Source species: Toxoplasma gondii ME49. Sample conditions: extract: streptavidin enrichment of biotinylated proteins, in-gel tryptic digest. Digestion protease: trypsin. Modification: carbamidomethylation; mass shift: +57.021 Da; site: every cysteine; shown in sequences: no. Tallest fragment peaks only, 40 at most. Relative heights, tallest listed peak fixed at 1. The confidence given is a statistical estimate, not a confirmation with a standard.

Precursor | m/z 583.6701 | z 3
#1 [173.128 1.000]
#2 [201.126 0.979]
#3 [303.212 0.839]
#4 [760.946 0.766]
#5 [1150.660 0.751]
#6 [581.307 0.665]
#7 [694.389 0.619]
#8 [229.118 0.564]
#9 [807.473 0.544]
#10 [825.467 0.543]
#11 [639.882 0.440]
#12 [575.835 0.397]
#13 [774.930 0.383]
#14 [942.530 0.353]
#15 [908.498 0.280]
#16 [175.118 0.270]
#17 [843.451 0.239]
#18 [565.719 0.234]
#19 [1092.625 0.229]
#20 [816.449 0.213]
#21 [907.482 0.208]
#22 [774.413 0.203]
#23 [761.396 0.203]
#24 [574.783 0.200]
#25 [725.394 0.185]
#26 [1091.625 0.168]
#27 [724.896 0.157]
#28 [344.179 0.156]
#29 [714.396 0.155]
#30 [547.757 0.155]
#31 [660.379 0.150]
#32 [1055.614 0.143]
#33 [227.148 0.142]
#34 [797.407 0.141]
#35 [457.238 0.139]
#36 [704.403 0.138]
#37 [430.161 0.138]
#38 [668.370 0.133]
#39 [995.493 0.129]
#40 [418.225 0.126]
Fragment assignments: 175.118: y1 | 303.212: y2 | 581.307: y4 | 694.389: y5 | 807.473: y6 | 1150.660: y9 | 575.835: y9^2 | 639.882: y10^2 | 704.403: y11^2 | 760.946: y12^2 | 825.467: y13^2 | 229.118: b2 | 942.530: b8 | 1055.614: b9 | 201.126: a2
Putative peptide: VELEKPFVLLYDKR 99%
Modifications: none
Error: +0.7 ppm
Explained intensity: 59%
Source protein: Heat shock protein HSP60 (HSP60, A0A125YNH2)
Protein positions: 235-248
Measured neutral mass: 1747.988 Da